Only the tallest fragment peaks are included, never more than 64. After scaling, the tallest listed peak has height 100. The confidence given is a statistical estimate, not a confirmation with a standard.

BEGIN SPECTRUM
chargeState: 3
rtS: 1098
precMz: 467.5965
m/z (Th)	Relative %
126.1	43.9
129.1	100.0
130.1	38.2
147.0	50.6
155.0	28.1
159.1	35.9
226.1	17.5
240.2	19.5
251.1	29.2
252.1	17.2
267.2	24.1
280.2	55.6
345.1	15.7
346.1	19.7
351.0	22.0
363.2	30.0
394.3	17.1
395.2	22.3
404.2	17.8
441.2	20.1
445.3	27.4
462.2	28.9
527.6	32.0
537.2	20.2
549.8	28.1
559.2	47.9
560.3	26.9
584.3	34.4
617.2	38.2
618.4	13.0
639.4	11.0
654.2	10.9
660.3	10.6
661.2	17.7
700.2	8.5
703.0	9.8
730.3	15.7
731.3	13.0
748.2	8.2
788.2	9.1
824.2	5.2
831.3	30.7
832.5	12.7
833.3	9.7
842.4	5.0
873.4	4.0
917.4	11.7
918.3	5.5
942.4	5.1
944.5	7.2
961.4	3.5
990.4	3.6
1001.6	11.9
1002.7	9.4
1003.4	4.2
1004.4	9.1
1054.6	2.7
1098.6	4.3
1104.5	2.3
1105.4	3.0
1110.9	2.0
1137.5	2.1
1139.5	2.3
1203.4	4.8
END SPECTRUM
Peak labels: 147.0 (y1), 346.1 (y3), 445.3 (y4), 560.3 (y5), 617.2 (y6), 730.3 (y7), 831.3 (y8), 944.5 (y9), 1001.6 (y10), 1098.6 (y11), 549.8 (y11²⁺), 129.1 (y1-H2O), 654.2 (b7-NH3), 618.4 (y6 iso1), 832.5 (y8 iso1), 1002.7 (y10 iso1)
Proposed sequence: STNPGITIGDVAKK
Confidence: 0.99
Modified residues: none; Monoisotopic mass: 1399.7671 Da; Precursor mass error: +0.4 ppm; Share of listed intensity explained: 34%; Bond coverage: 10 of 13; Protein: High mobility group protein B3 (hmgb3.L, Q7ZY24); Residues: 113-126; Organism: Xenopus laevis; Neutral mass: 1399.768 Da; Order not shown by the fragments: S1-N3, A12-K13

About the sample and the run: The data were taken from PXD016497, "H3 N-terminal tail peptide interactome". Sample origin: Xenopus laevis. Experimental condition: material: egg extract; extract: biotinylated H3.3 N-terminal tail peptide pull-down, streptavidin beads. Protease for the digest: trypsin. Instrument: Orbitrap Fusion; fragmentation: HCD. Fragment m/z values are accurate only to about 0.5.